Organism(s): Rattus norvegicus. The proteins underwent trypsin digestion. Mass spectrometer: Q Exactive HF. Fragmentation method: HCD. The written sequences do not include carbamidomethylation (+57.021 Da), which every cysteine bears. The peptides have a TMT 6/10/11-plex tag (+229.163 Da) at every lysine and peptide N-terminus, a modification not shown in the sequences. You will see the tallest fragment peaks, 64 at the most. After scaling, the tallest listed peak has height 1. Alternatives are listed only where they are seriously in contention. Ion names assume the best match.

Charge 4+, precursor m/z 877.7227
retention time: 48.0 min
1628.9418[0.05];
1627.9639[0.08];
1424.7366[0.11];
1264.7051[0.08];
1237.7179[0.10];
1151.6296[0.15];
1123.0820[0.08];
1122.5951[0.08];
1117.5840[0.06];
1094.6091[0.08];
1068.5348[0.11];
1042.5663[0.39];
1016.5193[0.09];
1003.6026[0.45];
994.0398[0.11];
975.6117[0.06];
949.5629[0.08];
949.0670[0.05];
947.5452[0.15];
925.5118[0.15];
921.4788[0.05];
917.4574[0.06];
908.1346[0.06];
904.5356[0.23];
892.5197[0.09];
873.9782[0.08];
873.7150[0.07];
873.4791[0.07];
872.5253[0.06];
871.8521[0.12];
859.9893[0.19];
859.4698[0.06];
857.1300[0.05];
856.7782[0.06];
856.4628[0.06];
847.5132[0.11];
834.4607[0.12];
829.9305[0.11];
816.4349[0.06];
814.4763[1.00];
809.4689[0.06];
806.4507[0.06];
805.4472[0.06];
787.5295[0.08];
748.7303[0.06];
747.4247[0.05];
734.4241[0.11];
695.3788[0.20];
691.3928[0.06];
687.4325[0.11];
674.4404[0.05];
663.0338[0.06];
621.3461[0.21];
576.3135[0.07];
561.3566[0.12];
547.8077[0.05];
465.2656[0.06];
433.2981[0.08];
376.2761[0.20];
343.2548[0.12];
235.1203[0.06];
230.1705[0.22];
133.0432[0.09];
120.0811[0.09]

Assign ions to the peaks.
y1 +K 376.28; y2 +G 433.30; y3 +Q 561.36; y4 +I 674.44; y5 +L 787.53; y8^2 +NKD 687.43; y10^2 +ED 809.47; y11^2 +T 859.99; y12^2 +M 925.51; y13^2 +H 994.04; y13^3 663.03; y14^2 +P 1042.57; y14^3 695.38; y15^2 +C 1122.60; y15^3 748.73; b4 747.42; b5 +S 834.46; b6 +I 947.55; b7 +F 1094.61; b8 +G 1151.63; b9 +L 1264.71; b10 +C 1424.74; b12^2 +PH 829.93; b5-H2O 816.43; imm(F) 120.08; imm(C(cam)) 133.04; intact tag 230.17

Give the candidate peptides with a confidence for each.
FIQESIFGLCPHMTEDNKDLIQGK
Assignment confidence: 99%
Could also be: none
Another precursor seems to contribute: LYDILGVPPGASENELKK (3+, m/z 877.52): b3 621.35; b5 847.51; b6 904.54; b7 1003.60